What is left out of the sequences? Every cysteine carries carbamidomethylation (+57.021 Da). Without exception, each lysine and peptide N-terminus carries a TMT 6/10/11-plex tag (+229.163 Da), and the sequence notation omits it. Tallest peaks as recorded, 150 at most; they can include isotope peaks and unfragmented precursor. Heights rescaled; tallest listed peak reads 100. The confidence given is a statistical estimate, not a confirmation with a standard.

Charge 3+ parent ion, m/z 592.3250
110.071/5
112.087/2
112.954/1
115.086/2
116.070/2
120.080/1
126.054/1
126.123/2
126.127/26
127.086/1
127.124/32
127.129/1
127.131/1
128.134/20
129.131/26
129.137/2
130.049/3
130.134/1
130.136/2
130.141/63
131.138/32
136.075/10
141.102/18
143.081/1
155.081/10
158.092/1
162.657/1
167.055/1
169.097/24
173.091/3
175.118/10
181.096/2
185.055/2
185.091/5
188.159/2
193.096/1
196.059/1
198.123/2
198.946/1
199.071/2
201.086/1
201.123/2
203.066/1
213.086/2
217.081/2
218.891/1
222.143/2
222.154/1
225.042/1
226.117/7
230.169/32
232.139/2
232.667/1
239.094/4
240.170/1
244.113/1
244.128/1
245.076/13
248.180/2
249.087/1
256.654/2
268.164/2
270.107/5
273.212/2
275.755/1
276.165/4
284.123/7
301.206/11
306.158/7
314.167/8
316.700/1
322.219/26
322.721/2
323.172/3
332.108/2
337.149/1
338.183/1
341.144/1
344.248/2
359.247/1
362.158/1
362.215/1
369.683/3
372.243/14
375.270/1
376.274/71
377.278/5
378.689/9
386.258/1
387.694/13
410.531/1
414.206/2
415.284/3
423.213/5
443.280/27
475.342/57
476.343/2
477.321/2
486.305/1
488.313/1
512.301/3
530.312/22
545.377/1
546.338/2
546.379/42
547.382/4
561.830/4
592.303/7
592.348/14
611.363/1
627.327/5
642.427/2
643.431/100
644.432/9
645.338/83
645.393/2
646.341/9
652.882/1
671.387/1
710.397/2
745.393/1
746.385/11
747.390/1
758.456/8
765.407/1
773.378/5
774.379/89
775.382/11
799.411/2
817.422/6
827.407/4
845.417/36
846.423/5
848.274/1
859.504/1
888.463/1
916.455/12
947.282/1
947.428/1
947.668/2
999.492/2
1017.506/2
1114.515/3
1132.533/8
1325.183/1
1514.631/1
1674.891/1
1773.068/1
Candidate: AAASDEAATDPAVK
P(correct): 0.99
Modified residues: only the fixed ones | Calculated monoisotopic mass: 1773.9514 Da | Error: +1.0 ppm | Share of listed intensity explained: 84% | Cleavages seen: 13 of 13 | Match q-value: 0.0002 | From protein: TROVE domain-containing protein (CHLRE_17g726850v5, A0A2K3CQP7) | Taxon: Chlamydomonas reinhardtii | Stretches of unproven order: none
Fragment matches: 643.431 (y4) | 774.379 (b6) | 645.338 (b5) | 376.274 (y1) | 130.141 (tag reporter) | 475.342 (y2) | 546.379 (y3) | 845.417 (b7) | 127.124 (tag reporter) | 131.138 (tag reporter) | 230.169 (cleaved tag) | 443.280 (b3) | 126.127 (tag reporter) | 322.219 (y4++) | 129.131 (tag reporter) | 169.097 (int PA) | 530.312 (b4) | 128.134 (tag reporter) | 141.102 (int PA-CO) | 372.243 (b2) | 245.076 (int DE) | 916.455 (b8) | 301.206 (b1) | 746.385 (a6) | 775.382 (b6 isotope) | 155.081 (int AT-H2O) | 644.432 (y4 isotope) | 646.341 (b5 isotope) | 758.456 (y5) | 1132.533 (b10) | 226.117 (int AAT-H2O) | 284.123 (int DPA) | 817.422 (a7) | 627.327 (b5-H2O) | 185.091 (int DP-CO) | 377.278 (y1 isotope) | 846.423 (b7 isotope) | 547.382 (y3 isotope) | 827.407 (b7-H2O) | 512.301 (b4-H2O) | 1114.515 (b10-H2O) | 415.284 (a3) | 173.091 (int AT) | 213.086 (int DP) | 1017.506 (b9) | 332.108 (int SDE) | 185.055 (int SD-H2O) | 115.086 (int AA-CO) | 129.137 (tag reporter) | 217.081 (int TD) | 273.212 (a1) | 199.071 (int TD-H2O) | 130.136 (tag reporter) | 999.492 (b9-H2O) | 268.164 (int PAV) | 126.123 (tag reporter) | 344.248 (a2) | 322.721 (y4++ isotope) | 476.343 (y2 isotope) | 127.129 (tag reporter) | 859.504 (y6) | 201.086 (int EA) | 244.128 (int AAT) | 203.066 (int SD) | 143.081 (int AA) | 888.463 (a8) | 359.247 (y1-NH3) | 747.390 (a6 isotope) | 127.131 (tag reporter) | 130.134 (tag reporter)

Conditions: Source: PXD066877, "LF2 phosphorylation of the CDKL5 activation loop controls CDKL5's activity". In terms of species, the sample is from Chlamydomonas reinhardtii. The study asks how the kinase CDKL5 (LF5) is activated by LF2 and how its loss changes cilia in Chlamydomonas. Purified flagella from wild type and lf5 mutant cells, along with CDKL5 mutant and rescued strains, were compared by TMT-labelled proteomics and phosphoproteomics. Each run holds a TMT mix of several strains. Sample conditions: method: TMT 6-plex, Q Exactive Plus. enzyme=trypsin. Fragmented by HCD.